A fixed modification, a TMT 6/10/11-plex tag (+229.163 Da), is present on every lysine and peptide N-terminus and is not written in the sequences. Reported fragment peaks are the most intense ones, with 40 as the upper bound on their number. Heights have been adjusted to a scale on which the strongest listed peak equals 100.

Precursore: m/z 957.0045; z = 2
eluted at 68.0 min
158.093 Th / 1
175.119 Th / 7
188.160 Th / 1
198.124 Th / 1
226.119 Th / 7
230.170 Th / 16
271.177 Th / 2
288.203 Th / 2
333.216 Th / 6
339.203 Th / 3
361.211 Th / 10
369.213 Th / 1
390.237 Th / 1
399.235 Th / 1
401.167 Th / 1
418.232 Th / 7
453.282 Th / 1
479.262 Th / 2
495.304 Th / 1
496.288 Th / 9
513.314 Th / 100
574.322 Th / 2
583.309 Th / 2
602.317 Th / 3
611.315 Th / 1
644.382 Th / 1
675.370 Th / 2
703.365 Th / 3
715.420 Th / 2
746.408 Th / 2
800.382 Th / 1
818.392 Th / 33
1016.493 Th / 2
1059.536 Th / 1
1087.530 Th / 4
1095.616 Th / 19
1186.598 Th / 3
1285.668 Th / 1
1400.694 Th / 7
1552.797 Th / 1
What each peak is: 175.119 is y1 +R, 288.203 is y2 +L, 513.314 is y4 +PQ, 1095.616 is y10, 1552.797 is y15, 361.211 is b1 +M, 418.232 is b2 +G, 602.317 is b4 +PS, 703.365 is b5 +T, 818.392 is b6 +D, 1016.493 is b8 +PT, 1087.530 is b9 +A, 1186.598 is b10 +V, 1285.668 is b11 +V, 1400.694 is b12 +D, 158.093 is y1-NH3, 271.177 is y2-NH3, 399.235 is y3-NH3, 495.304 is y4-H2O, 496.288 is y4-NH3, 611.315 is y5-NH3, 800.382 is b6-H2O, 333.216 is a1, 390.237 is a2, 574.322 is a4, 675.370 is a5, 1059.536 is a9, 198.124 is int. PQ-CO, 226.119 is int. PQ, 339.203 is int. PQL, 369.213 is int. PTAV, 401.167 is int. PSTD, 583.309 is int. PTAVVD, 230.170 is tag ion
Candidates, best first:
1) MGPSTDPTAVVDPQLR (99%)
Calculated mass: 1911.9927 Da
Error: +0.9 ppm
Intensity explained: 97%
Neutral mass: 1911.994 Da
Order taken from the database: P3-S4, P7-T8, P13-Q14

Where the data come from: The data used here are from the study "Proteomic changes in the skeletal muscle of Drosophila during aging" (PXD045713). Sample species: Drosophila melanogaster. Experimental condition: run type: fraction series; strain: w1118; material: thorax (skeletal muscle), male; mixed conditions: age 1 week and 8 weeks; fraction: 13. The digestion used trypsin. Instrument and fragmentation method: Orbitrap Fusion, HCD.